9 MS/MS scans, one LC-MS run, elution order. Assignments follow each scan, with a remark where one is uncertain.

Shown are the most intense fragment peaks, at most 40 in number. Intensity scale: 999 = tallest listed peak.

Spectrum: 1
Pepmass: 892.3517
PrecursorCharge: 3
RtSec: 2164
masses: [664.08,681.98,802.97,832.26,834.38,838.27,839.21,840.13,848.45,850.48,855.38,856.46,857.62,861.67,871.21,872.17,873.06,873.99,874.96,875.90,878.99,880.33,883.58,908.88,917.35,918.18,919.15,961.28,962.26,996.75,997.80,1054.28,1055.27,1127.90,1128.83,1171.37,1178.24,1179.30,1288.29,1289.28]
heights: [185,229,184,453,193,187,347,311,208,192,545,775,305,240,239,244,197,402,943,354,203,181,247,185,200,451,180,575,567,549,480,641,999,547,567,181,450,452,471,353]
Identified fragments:
y15(2+) 832.26
y17(2+) +GN[Deamidated] 918.18
y18(2+) +S 961.28
y19(2+) +A 996.75
y20(2+) +D 1054.28
y21(2+) +F 1127.90
y17-H2O(2+) 908.88
y16-H2O(2+) or b9-NH3 880.33
Rank 1: TGC[Carbamidomethyl]TFDASGN[Deamidated]GHC[Carbamidomethyl]NTGDC[Carbamidomethyl]GGVLQC[Carbamidomethyl]K selected as M+1 [50%]; alternatively TGC[Carbamidomethyl]TFDASGNGHC[Carbamidomethyl]N[Deamidated]TGDC[Carbamidomethyl]GGVLQC[Carbamidomethyl]K selected as M+1 [15%]; alternatively none of these [35%]

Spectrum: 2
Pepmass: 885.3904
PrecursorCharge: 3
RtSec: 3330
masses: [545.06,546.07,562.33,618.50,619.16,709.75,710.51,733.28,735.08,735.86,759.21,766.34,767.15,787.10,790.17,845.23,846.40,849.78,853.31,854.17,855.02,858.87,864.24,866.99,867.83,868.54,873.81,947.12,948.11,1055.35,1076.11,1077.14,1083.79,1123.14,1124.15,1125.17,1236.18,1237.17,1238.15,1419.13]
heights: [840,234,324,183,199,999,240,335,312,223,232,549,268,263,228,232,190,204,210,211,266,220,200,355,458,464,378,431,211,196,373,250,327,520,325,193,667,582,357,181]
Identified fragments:
y5 545.06
y8 +GGQ 787.10
y9 +C[Carbamidomethyl] 947.12
y10 +E 1076.11
y14(2+) 709.75
y15(2+) +I 766.34
b10 1123.14
b11 +I 1236.18
b11(2+) 618.50
b14(2+) +N[Deamidated]GG 733.28
b15(2+) +L 790.17
b16(2+) +E 854.17
b20(2+) 1055.35
b16-H2O(2+) 845.23
y20(2+) or b21(2+) 1083.79
y5 iso1 546.07
y9 iso1 948.11
y10 iso1 1077.14
b10 iso1 1124.15
b11 iso1 1237.17
Rank 1: LPGYGM[Oxidation]C[Carbamidomethyl]TNIIN[Deamidated]GGLEC[Carbamidomethyl]GGQGPDTR [80%]; alternatively none of these [20%]

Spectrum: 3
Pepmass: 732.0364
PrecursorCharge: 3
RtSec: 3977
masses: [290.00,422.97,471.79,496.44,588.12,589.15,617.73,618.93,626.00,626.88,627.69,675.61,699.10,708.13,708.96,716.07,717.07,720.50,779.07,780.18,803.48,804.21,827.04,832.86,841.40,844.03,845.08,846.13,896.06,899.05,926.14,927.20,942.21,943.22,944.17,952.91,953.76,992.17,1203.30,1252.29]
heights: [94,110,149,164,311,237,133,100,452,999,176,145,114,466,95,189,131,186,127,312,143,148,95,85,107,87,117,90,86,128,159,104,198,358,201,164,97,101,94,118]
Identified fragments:
y2 +DR 290.00
y5 +GQL 588.12
y6 +Q 716.07
y7 +Q 844.03
y10(2+) +PYF 626.00
y11(2+) +Y 708.13
y14(2+) +GPI 841.40
y15(2+) +N[Deamidated] 899.05
b8 780.18
b9 +Y 943.22
b11 +PY 1203.30
b12(2+) +F 675.61
b17(2+) 952.91
b9 iso1 944.17
Rank 1: QIGVN[Deamidated]GPIYPYFQQGQLDR [75%]; alternatively QIGVNGPIYPYFQQGQ[Deamidated]LDR [10%]; alternatively QIGVNGPIYPYFQQ[Deamidated]GQLDR [5%]
Localization is not certain.

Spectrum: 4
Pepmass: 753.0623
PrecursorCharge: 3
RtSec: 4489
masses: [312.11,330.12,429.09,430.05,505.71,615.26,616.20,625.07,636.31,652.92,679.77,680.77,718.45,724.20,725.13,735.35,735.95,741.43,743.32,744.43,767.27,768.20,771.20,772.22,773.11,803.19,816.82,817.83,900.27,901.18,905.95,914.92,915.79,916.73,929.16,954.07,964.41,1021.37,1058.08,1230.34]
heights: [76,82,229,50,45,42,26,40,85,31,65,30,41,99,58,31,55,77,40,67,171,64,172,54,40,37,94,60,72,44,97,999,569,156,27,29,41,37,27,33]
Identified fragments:
y7 771.20
y11(2+) 652.92
y13(2+) +NN[Deamidated] 767.27
y14(2+) +V 816.82
y16(2+) +PV 914.92
y17(2+) +V 964.41
y18(2+) +I 1021.37
b3 +DTI 330.12
b4 +V 429.09
b6 +PV 625.07
b7 +V 724.20
b11(2+) 615.26
y16-H2O(2+) 905.95
b4 iso1 430.05
b7 iso1 725.13
y7 iso1 772.22
Rank 1: DTIVPVVNN[Deamidated]YLQEPTDLVAR [50%]; alternatively DTIVPVVN[Deamidated]NYLQEPTDLVAR [35%]; alternatively none of these [15%]
Localization is not certain.

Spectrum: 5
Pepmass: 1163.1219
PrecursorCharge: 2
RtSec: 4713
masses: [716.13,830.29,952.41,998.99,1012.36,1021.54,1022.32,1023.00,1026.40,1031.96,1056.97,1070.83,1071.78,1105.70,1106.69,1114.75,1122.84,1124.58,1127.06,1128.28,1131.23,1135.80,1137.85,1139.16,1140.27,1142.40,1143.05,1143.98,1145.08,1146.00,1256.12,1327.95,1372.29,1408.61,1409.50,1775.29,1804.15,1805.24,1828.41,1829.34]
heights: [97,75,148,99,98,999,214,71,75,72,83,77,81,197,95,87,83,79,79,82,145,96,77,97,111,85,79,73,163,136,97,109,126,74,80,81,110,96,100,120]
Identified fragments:
y15(2+) 830.29
y19(2+) 1021.54
Rank 1: ALVPVAN[Deamidated]GTEPM[Oxidation]EAVITIDVLR [50%]; alternatively none of these [50%]

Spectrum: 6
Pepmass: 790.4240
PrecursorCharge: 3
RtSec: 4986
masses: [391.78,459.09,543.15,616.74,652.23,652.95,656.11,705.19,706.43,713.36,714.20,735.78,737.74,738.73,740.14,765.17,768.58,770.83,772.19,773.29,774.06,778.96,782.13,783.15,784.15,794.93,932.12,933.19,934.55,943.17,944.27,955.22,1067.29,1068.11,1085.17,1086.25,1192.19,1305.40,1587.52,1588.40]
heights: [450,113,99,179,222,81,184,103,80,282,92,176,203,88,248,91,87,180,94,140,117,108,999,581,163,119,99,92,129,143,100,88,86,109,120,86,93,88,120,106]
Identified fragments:
y4 459.09
y7 +PPE 782.13
y7(2+) 391.78
b6 656.11
b10 1085.17
b11(2+) +F 616.74
b12(2+) +A 652.23
b14(2+) +GN 737.74
b15 +L 1587.52
y7-NH3 765.17
b9-NH3 955.22
b10-H2O 1067.29
b5 or b10(2+) 543.15
y7 iso1 783.15
b10 iso1 1086.25
b15 iso1 1588.40
Rank 1: PGLQFIDNSLFAGNLPPELAQK [60%]; alternatively none of these [40%]

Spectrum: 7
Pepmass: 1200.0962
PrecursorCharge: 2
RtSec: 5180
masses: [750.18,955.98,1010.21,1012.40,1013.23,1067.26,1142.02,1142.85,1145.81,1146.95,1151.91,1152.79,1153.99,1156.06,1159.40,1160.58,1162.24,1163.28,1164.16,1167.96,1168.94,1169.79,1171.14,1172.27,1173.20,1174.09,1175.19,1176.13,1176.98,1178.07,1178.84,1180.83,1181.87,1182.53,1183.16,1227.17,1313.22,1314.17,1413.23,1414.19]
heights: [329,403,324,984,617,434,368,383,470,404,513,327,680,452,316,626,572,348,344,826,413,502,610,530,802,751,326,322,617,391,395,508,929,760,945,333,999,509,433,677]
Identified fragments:
y7 750.18
y9 +FL 1010.21
y10 +G 1067.26
y11 +C[Carbamidomethyl] 1227.17
y13 +GE 1413.23
y19(2+) 1012.40
b11 1171.14
b11 iso1 1172.27
Rank 1: C[Carbamidomethyl]LTPLSALEGEC[Carbamidomethyl]GFLAANLYAK selected as M+1 [65%]; alternatively none of these [35%]

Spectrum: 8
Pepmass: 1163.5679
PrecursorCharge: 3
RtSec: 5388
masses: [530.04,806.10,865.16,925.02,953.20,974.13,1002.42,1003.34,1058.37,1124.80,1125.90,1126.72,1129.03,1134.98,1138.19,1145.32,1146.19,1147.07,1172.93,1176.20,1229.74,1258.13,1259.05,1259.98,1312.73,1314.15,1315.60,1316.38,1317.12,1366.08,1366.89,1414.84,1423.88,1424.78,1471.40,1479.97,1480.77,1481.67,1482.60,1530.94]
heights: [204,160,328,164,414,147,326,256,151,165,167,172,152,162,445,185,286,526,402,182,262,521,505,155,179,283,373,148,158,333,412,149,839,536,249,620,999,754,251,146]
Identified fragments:
y17(2+) 953.20
y18(2+) +V 1002.42
y22(2+) 1229.74
y23(2+) +G 1258.13
y24(2+) +D 1315.60
y25(2+) +T 1366.08
y26(2+) +D 1423.88
y27(2+) +L 1479.97
b5 530.04
b17(2+) 865.16
y26-H2O(2+) 1414.84
y27-H2O(2+) 1471.40
Rank 1: DSDLVLDTDGDPLEVGSEYYIHAAMLPQVIGR [90%]
Modified residues: none | Molecular formula: C153H238N38O53S | Order taken from the database: D1-V5, D11-E14, G16-S17, E18-R32

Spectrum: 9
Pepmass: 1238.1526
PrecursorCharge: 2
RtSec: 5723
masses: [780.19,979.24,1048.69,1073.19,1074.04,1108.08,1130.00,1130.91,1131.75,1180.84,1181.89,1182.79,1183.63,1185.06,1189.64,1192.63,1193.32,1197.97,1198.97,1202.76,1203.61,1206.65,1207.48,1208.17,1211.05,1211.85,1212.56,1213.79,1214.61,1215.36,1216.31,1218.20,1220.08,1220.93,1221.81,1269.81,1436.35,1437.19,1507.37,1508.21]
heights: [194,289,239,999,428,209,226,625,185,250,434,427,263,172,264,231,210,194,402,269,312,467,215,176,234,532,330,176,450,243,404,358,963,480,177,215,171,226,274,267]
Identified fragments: none made
Rank 1: no reliable match

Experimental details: Untargeted LC-MS runs of samples labelled Opuntia (prickly pear cactus), in two groups coded E and EndoR that were acquired on different occasions. The digest was prepared with trypsin. Fragmentation method: CID. The fragment scans are low resolution (about ±0.5 m/z).